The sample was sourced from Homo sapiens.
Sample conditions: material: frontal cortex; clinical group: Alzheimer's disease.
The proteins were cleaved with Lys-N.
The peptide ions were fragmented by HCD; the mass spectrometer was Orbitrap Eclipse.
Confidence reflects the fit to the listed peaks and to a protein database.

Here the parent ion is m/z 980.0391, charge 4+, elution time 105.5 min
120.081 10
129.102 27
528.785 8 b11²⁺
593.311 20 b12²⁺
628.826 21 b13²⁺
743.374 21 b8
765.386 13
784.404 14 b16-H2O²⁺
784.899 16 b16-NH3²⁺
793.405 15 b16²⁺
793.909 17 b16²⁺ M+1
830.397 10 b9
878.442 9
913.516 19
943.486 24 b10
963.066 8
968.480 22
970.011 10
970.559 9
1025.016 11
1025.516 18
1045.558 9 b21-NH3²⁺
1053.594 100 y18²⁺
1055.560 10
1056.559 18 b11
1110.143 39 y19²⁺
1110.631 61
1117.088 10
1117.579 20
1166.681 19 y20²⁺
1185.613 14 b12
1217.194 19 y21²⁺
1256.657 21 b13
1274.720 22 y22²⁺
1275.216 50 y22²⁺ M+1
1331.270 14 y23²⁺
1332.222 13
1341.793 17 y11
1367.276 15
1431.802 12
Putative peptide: KEGNASGVSLLEALDTILPPTRPTDKPLRLPLQDVY
P(correct): 0.90
Modified residues: none
Monoisotopic mass: 3916.1310 Da
Intensity explained: 63%
Cleavages seen: 12 of 35
Protein: Elongation factor 1-alpha 2 (EEF1A2, Q05639)
Position in protein: 219-254
Protein's organism: Homo sapiens
Precursor neutral mass: 3916.127 Da
Order taken from the database: K1-V8, P19-D25, K26-Y36